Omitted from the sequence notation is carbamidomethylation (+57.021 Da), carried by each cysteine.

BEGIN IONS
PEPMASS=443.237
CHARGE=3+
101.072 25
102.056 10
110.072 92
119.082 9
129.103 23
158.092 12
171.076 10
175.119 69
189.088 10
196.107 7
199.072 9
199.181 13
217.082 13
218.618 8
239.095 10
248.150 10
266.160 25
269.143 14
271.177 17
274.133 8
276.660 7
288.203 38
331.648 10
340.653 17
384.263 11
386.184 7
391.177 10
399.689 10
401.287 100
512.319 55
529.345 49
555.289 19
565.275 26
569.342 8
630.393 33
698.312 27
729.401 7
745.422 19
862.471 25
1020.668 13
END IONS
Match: HKSETDTQLIR
Estimated confidence: 98%
Mods: none | Elemental formula: C55H94N18O20 | Share of listed intensity explained: 76% | Backbone bonds with an ion: 7 of 10 | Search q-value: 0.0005 | Protein match: T-complex protein 1 subunit zeta-2 (Cct6b, Q61390) | Position in protein: 198-208 | Species: Mus musculus | Precursor neutral mass: 1326.689 Da | Order not shown by the fragments: H1-K2, S3-T5
Ion assignments:
101.072 imm(Q)
102.056 imm(E)
110.072 imm(H)
158.092 y1-NH3
175.119 y1
189.088 SE-CO internal
199.072 SE-H2O internal
217.082 SE internal
248.150 b2-H2O
266.160 b2
271.177 y2-NH3
288.203 y2
340.653 b6-H2O^2+
384.263 y3-NH3
391.177 b7-H2O^2+
401.287 y3
512.319 y4-NH3
529.345 y4
565.275 b5-H2O
630.393 y5
698.312 b6
745.422 y6

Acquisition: Taxonomy: Mus musculus. The sample: material: testis; genotype: wild type; extract: PDCD5 immunoprecipitate. Protease used: trypsin. The mass spectrometer used for acquisition was Q Exactive Plus. Note that fragments of known charge are reported as if singly charged.